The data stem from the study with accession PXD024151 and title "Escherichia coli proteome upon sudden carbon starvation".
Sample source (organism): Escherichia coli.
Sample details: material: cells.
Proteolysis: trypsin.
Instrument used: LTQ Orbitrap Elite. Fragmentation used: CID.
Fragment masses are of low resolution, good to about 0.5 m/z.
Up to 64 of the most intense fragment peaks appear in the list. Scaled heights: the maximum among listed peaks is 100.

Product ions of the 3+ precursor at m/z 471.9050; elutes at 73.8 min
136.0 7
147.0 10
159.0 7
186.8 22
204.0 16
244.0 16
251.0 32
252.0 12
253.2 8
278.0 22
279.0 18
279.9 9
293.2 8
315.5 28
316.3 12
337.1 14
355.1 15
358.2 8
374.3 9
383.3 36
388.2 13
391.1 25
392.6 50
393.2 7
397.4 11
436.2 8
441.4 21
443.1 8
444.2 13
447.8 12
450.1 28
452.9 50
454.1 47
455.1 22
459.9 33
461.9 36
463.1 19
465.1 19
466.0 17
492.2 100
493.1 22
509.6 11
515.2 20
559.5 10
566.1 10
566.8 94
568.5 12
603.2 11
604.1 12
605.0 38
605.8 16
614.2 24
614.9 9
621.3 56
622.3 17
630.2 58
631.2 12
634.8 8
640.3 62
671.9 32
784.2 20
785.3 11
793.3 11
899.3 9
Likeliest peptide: ADKTVDYETLMK, 0.99
Intensity explained: 46%; Backbone bonds with an ion: 9 of 11; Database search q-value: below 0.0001; Protein match: Biopolymer transport protein ExbD (exbD, P0ABV4); Protein positions: 106-117; Neutral mass: 1412.693 Da
Peak identities: 136.0 (Imm-Y), 147.0 (y1), 159.0 (a2), 186.8 (b2), 278.0 (y2), 315.5 (b6^2), 388.2 (b7-18^2 or a4), 391.1 (y3), 392.6 (y6^2), 397.4 (b7^2), 450.1 (y7^2), 461.9 (b8^2), 492.2 (y4), 493.1 (y4 isotope), 515.2 (b5), 603.2 (y5-18), 614.2 (y10^2), 621.3 (y5), 622.3 (y5 isotope), 630.2 (b6), 631.2 (b6 isotope), 671.9 (y11^2), 784.2 (y6), 785.3 (y6 isotope), 793.3 (b7), 899.3 (y7)